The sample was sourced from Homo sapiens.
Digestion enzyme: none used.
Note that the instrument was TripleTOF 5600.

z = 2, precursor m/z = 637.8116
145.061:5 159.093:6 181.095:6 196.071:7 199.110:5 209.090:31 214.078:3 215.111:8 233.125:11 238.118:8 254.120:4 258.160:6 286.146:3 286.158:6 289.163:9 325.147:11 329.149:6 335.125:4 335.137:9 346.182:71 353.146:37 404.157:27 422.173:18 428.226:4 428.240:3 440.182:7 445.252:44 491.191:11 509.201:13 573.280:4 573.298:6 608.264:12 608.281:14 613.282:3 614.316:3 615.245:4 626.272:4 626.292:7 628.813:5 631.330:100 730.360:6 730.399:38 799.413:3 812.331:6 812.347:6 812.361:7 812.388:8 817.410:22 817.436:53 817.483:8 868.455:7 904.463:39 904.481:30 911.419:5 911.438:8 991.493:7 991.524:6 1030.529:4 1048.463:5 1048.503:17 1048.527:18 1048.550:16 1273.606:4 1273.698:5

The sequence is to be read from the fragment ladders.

The uncharged mass of the precursor at m/z 637.8116 (2+) is 1273.609 Da.

y ladder, read from the C-terminal end, beginning with water plus a proton (19.018):
y 289.163: +270.145 = tentatively N + R, order unknown
y 346.182: +57.019 = G
y 445.252: +99.070 = V
y 631.330: +186.078 = W
y 730.399: +99.069 = V
y 817.436: +87.037 = S
y 904.463: +87.027 = S
y 991.493: +87.030 = S
y 1048.527: +57.034 = G
End of the y ladder to MH+: 226.09 = tentatively E + P, order unknown

So far the sequence reads [226.09 Da]GSSSVWVG[270.145 Da], with masses in place of the unread parts.

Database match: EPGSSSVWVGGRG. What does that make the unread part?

EP accounts for the 226.09 gap (calc. 226.095).
GRG accounts for the 270.145 gap (calc. 270.144).
The peptide's calculated mass is 1273.605 Da.

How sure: 0.99
Ions assigned:
ion	m/z
int. GS	145.06
W immonium	159.09
a2	199.11
b2-H2O	209.09
y2-NH3	215.11
int. VW-CO	258.16
int. VW	286.16
y3	289.16
int. PGSS	329.15
y4	346.18
b4-H2O	353.15
y5-NH3	428.23
b5-H2O	440.18
y5	445.25
y12 2+	573.28
b7-H2O	626.27
precursor-H2O 2+	628.81
y6	631.33
y7	730.40
y8-H2O	799.41
b8-H2O	812.36
y8	817.44
y9	904.46
b9-H2O	911.42
y10	991.49
y11	1048.53